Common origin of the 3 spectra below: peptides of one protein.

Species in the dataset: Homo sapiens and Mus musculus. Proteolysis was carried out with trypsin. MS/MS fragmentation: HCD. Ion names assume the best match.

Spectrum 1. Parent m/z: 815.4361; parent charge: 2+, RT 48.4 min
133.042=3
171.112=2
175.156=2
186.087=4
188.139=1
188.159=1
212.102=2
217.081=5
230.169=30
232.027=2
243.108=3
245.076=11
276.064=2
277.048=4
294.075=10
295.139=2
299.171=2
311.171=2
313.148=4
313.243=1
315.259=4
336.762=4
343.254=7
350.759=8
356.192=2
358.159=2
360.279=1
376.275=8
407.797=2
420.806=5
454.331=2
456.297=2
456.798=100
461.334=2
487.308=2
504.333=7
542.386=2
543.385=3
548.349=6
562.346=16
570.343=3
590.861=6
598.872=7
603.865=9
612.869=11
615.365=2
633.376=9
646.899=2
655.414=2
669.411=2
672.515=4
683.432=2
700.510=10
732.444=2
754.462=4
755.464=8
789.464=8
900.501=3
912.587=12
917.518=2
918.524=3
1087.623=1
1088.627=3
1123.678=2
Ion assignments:
a2 217.081
tag ion 230.169
b2 245.076
b3 358.159
y1 376.275
y2-NH3 487.308
y2 504.333
y3-H2O 615.365
y3 633.376
y4 732.444
y5 789.464
y6-NH3 900.501
y6 917.518
y8 1087.623
Rank 1: DELGQGLQGVEQK[TMT6plex]
P(correct): 99%
Also possible: none

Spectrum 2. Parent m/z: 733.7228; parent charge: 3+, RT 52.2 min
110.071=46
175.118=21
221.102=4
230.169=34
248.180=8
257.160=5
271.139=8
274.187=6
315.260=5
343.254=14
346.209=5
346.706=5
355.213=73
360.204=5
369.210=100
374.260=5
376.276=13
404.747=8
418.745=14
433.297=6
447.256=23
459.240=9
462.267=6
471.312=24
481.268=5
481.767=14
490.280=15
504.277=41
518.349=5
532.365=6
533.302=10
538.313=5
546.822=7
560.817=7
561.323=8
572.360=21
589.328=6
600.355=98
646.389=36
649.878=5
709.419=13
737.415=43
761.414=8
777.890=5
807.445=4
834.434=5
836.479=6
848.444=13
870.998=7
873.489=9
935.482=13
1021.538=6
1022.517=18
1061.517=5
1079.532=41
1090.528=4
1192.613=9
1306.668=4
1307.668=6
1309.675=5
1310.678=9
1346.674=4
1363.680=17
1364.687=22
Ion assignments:
imm. H 110.071
y1 175.118
tag ion 230.169
y2-NH3 257.160
internal VGN 271.139
y2 274.187
a1 315.260
b1 343.254
b4-H2O++ 360.204
b4++ 369.210
b5++ 418.745
b6++ 447.256
y9-H2O++ 459.240
y4 462.267
b2 471.312
b7++ 504.277
y5 533.302
b8++ 560.817
b8++ isotope 561.323
a3 572.360
b9++ 589.328
b3 600.355
y6 646.389
a4 709.419
b4 737.415
y7 761.414
b5 836.479
y8 848.444
y9 935.482
y10 1022.517
y11-H2O 1061.517
y11 1079.532
y12 1192.613
y13 1306.668
y13 isotope 1307.668
y14 1363.680
y14 isotope 1364.687
Rank 1: [TMT6plex]-LQEHVGNLGSSSDLASTVR
P(correct): 99%
Also possible: none

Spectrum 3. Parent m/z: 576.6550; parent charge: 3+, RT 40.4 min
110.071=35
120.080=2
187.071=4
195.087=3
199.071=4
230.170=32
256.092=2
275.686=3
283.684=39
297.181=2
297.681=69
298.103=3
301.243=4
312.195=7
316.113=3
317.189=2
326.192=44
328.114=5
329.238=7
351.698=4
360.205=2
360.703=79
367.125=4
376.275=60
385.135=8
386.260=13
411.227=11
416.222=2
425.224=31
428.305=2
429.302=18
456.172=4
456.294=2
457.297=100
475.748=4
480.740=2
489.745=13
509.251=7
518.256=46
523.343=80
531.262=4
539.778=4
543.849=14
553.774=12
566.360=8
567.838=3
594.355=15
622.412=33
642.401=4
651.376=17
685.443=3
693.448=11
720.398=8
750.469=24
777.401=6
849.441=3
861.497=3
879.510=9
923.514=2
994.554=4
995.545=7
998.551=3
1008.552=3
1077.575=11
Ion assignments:
imm. H 110.071
imm. F 120.080
internal EG 187.071
internal HG 195.087
internal S[Dehydrated]E 199.071
tag ion 230.170
internal GS[Dehydrated]E 256.092
b4++ 297.681
internal EEG-H2O 298.103
a1 301.243
internal EEG 316.113
b5-H2O++ 317.189
b5++ 326.192
internal S[Dehydrated]EE 328.114
b1 329.238
b6-H2O++ 351.698
b6++ 360.703
y1 376.275
internal GS[Dehydrated]EE 385.135
b2 386.260
b7-H2O++ 416.222
b7++ 425.224
a3 429.302
b3 457.297
b8-H2O++ 480.740
b8++ 489.745
b9-H2O++ 509.251
b9++ 518.256
y2 523.343
b10++ 553.774
a4 566.360
b4 594.355
y3 622.412
b5 651.376
y4 693.448
b6 720.398
y5 750.469
b7 849.441
y6-H2O 861.497
y6 879.510
y7 1008.552
y8 1077.575
Rank 1: [TMT6plex]-VGAHGS[Dehydrated]EEGAVFK[TMT6plex]
P(correct): 90%
Also possible: none

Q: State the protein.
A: Cytoskeleton-associated protein 4 (Ckap4, Q8BMK4, Mus musculus).

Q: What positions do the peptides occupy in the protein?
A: DELGQGLQGVEQK (128-140), VGAHGSEEGAVFK (362-374), LQEHVGNLGSSSDLASTVR (431-449).

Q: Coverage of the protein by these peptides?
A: They account for 45 of the protein's 575 residues (8%).